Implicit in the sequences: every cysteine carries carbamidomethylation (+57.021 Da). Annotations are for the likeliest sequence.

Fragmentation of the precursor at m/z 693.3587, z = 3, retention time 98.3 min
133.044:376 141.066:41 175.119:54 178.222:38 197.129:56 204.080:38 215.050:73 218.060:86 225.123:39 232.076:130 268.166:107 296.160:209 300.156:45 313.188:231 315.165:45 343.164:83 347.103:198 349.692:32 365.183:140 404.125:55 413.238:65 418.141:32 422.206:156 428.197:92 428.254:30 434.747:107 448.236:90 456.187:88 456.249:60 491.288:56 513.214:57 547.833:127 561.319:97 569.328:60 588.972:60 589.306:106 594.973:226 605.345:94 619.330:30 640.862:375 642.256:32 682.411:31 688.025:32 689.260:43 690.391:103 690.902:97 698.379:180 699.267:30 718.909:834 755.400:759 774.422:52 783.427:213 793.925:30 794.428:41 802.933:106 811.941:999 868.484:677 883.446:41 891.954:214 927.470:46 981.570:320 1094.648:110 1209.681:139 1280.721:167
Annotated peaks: 175.12 [y1], 448.24 [y3], 561.32 [y4], 698.38 [y5], 349.69 [y5++], 755.40 [y6], 868.48 [y7], 434.75 [y7++], 981.57 [y8], 491.29 [y8++], 1094.65 [y9], 547.83 [y9++], 1209.68 [y10], 605.35 [y10++], 1280.72 [y11], 640.86 [y11++], 690.39 [y12++], 718.91 [y13++], 783.43 [y14++], 811.94 [y15++], 891.95 [y16++], 594.97 [y16+++], 927.47 [y17++], 225.12 [b2], 296.16 [b3], 456.19 [b4], 513.21 [b5], 642.26 [b6], 774.42 [y14-H2O++], 802.93 [y15-H2O++], 883.45 [y16-NH3++], 197.13 [a2], 268.17 [a3], 428.20 [a4], 204.08 [int(AC-CO)], 218.06 [int(CG)], 232.08 [int(AC)], 300.16 [int(ADL)], 343.16 [int(GEGV)], 347.10 [int(CGE)], 404.13 [int(CGEG)], 413.24 [int(ADLI)], 418.14 [int(ACGE)], 133.04 [imm C(cam)]
Peptide call: [Gln->pyro-Glu]-QLACGEGVADLIIGHLCIR (0.99)
Chemical formula: C89H148N26O27S2
Precursor mass error: +4.5 ppm
Share of listed intensity explained: 85%
Bond coverage: 16 of 18
Measured neutral mass: 2077.054 Da
Stretches of unproven order: Q1-L2, C17-I18

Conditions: The proteins underwent trypsin digestion. The spectra come from Orbitrap Fusion Lumos, and fragmentation was by HCD.